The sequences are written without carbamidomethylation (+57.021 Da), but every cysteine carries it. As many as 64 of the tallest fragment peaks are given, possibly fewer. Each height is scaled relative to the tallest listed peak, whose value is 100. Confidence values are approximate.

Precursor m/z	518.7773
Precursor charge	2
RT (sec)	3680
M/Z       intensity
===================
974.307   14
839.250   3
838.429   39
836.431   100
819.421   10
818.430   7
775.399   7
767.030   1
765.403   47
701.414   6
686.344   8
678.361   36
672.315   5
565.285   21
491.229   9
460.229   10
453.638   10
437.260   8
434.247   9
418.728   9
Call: SLASLMTWK
Probability correct: 0.99
Modified residues: none
Theoretical neutral mass: 1035.5423 Da
Matched intensity: 69%
Bond coverage: 5 of 8
Organism: Chlamydomonas reinhardtii
Observed mass: 1035.540 Da
Order not shown by the fragments: S1-L2, T7-K9
Fragment matches:
- 418.728: y7++
- 434.247: y3
- 565.285: y4
- 678.361: y5
- 686.344: b7-H2O
- 765.403: y6
- 818.430: y7-H2O
- 819.421: y7-NH3
- 836.431: y7

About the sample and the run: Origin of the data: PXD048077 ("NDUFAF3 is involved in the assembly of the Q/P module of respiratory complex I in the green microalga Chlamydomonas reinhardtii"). Source species: Chlamydomonas reinhardtii. The sample: material: purified mitochondria; extract: immunoprecipitation eluate. The digest was prepared with trypsin. The mass spectrometer used for acquisition was Q Exactive.